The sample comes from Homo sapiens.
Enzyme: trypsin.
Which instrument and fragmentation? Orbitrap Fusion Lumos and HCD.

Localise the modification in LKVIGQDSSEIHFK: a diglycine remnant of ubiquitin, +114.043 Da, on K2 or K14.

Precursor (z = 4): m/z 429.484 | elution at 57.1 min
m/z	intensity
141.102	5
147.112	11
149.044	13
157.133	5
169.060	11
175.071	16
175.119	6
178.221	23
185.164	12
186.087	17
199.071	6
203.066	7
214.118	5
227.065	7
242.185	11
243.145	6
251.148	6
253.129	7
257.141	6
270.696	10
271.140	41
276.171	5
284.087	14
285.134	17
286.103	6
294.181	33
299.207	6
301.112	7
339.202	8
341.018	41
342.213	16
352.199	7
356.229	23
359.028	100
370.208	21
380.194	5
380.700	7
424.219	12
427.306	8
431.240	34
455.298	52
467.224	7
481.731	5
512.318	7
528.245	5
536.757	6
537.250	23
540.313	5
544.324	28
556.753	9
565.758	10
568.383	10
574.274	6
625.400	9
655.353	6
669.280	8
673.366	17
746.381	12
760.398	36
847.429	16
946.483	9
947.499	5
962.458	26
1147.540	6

y3 at 431.240, b3 at 455.298 and y6 at 760.398 will fit K2 but will not fit K14. The residue carrying it is K2: LK[+114.0429]VIGQDSSEIHFK.

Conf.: 99%
Assignments: 147.112 is y1, 175.071 is int(SS), 186.087 is int(GQ), 203.066 is int(DS), 251.148 is int(IH), 257.141 is int(HF-CO), 276.171 is y2-H2O, 285.134 is int(HF), 294.181 is y2, 301.112 is int(GQD), 339.202 is b2-NH3, 342.213 is int(K[+114.0429]V), 356.229 is b2, 380.194 is int(EIH), 380.700 is y6²⁺, 424.219 is y7²⁺, 427.306 is a3, 431.240 is y3, 455.298 is b3, 467.224 is int(SEIH), 481.731 is y8²⁺, 512.318 is int(K[+114.0429]VIG), 536.757 is y9-H2O²⁺, 537.250 is y9-NH3²⁺, 544.324 is y4, 565.758 is y10-NH3²⁺, 568.383 is b4, 574.274 is y10²⁺, 625.400 is b5, 655.353 is y5-H2O, 673.366 is y5, 760.398 is y6, 847.429 is y7, 962.458 is y8, 1147.540 is y10